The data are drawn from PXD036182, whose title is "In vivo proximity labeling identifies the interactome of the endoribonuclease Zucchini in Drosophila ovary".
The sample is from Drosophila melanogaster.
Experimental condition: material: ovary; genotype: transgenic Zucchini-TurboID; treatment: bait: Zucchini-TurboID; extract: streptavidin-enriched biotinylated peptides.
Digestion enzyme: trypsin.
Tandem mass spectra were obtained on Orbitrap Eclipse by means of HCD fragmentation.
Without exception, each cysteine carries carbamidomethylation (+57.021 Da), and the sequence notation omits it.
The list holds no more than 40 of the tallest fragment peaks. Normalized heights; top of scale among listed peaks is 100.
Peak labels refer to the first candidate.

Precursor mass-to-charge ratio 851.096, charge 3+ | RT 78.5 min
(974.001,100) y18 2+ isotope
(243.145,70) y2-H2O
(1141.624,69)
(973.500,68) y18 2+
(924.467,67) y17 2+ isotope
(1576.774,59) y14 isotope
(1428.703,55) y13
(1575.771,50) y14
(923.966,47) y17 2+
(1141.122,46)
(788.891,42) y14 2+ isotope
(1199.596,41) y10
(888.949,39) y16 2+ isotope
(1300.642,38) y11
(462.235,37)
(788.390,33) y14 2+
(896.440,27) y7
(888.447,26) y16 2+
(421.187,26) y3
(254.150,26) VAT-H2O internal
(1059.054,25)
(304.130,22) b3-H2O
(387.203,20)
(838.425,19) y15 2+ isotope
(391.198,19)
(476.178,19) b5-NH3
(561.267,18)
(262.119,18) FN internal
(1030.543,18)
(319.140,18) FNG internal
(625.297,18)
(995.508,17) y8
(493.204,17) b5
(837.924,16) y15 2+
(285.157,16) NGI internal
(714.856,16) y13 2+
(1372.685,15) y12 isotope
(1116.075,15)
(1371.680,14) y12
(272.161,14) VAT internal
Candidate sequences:
#1 SSFNGIVATVFGATGFVGRYVCNK	firm, 99%
PTMs: only the fixed ones
Elemental formula: C115H175N31O33S
Calculated mass: 2550.2689 Da
Share of listed intensity explained: 78%
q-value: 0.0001
Precursor neutral mass: 2550.266 Da